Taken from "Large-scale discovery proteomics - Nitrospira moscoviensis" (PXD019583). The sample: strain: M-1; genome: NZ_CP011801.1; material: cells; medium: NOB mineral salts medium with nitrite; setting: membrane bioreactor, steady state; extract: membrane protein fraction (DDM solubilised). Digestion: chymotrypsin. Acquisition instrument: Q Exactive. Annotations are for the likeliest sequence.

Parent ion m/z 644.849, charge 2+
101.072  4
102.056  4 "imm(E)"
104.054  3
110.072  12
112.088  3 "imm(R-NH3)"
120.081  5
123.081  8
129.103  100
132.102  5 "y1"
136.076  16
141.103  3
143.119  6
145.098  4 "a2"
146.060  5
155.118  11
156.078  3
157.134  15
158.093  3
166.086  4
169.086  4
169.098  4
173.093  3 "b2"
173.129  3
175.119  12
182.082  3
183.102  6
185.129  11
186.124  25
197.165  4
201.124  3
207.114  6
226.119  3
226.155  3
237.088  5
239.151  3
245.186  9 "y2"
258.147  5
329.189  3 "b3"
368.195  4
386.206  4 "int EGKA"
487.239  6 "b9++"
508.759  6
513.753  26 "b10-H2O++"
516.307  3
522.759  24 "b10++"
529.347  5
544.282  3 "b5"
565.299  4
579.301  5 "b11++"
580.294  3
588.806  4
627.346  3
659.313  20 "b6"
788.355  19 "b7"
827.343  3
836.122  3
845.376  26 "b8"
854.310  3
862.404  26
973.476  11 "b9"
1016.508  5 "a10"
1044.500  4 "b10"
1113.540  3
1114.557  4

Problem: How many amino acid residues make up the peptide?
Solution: The peptide has 12 residues.

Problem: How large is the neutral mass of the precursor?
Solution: 1287.683 Da, found by subtracting 1.00728 from the m/z and multiplying the difference by 2.

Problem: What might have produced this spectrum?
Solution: TARTNDEGKALL [99%]